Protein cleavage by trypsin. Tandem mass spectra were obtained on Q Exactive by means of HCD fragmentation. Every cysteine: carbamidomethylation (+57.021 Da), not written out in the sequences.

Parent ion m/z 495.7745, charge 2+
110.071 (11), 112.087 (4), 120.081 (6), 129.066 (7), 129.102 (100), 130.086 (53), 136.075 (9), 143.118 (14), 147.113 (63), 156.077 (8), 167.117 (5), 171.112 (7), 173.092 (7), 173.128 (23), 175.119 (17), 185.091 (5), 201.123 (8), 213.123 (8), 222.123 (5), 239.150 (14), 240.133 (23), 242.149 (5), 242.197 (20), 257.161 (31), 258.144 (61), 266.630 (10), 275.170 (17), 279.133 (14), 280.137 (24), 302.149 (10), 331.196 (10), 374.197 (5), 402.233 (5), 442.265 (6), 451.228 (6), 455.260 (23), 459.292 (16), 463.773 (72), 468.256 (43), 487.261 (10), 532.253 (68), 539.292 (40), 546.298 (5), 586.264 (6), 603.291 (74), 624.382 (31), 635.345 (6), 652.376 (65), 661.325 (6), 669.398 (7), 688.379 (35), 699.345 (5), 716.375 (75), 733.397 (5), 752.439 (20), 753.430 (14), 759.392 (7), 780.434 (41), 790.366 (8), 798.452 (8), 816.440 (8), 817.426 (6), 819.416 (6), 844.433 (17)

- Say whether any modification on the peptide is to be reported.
  Modified: yes (oxidation on M3).

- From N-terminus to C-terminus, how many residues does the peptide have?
  It has 8 residues.

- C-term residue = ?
  That is lysine (K).

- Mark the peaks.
  y1+ +K at 147.113; y2+ +Q at 275.170; y4+ +AL at 459.292; b4+ at 532.253; b4++ at 266.630; b5+ +A at 603.291; b5++ at 302.149; b6+ +L at 716.375; b7+ +Q at 844.433; y1-H2O+ at 129.102; y1-NH3+ at 130.086; y2-H2O+ at 257.161; y2-NH3+ at 258.144; y4-NH3+ at 442.265; b4-CH4SO+ at 468.256; b5-CH4SO+ at 539.292; b5-NH3+ at 586.264; b6-CH4SO+ at 652.376; b6-NH3+ at 699.345; b7-CH4SO+ at 780.434; a2+ at 242.197; a6+ at 688.379; a7+ at 816.440; precursor-CH4SO++ at 463.773; precursor-NH3++ at 487.261; R-NH3 immonium at 112.087

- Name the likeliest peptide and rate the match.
  RIM[Oxidation]DALQK (confidence 0.99)